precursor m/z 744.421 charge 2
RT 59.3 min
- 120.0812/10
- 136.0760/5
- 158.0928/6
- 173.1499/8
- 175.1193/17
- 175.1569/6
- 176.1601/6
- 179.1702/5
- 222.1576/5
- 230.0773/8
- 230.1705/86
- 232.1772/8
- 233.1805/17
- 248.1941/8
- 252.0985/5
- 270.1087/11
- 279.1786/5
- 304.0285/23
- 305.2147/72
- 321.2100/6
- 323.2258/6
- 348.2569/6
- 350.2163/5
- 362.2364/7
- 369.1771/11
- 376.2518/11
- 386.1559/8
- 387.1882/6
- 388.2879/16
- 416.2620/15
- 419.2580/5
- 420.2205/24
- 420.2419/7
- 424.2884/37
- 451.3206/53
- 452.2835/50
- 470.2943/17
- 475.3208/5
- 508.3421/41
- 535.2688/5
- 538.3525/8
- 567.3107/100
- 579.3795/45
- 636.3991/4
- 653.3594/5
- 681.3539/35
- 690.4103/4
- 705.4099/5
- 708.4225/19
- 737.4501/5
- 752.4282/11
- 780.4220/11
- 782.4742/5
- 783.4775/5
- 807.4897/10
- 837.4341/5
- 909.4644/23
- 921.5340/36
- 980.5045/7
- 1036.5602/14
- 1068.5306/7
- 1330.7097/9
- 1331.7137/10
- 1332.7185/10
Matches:
1. [+304.2071]-FN[+0.9840]NVEAGK[+304.2071] (prob. 99%)
Elemental formula: C54[13C]14H108N12[15N]4O20
Calculated monoisotopic mass: 1486.8277 Da
Bond coverage: 7 of 7
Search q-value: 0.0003
Organism: Rattus norvegicus
Residues the ladder does not order: none
Annotation:
y1 451.3206
y2 508.3421
y3 579.3795
y4 708.4225
y5 807.4897
y6 921.5340
y7 1036.5602
b1 452.2835
b2 567.3107
b3 681.3539
b4 780.4220
b5 909.4644
b6 980.5045
y4-18 690.4103
a1 424.2884
a3 653.3594
a4 752.4282
int N[+0.9840]N 230.0773
F immonium 120.0812
intact tag 305.2147

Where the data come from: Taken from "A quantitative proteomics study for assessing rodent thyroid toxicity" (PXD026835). Sample species: Rattus norvegicus. Enzymatic digestion was performed using trypsin. How were the spectra acquired? On Q Exactive HF, using HCD.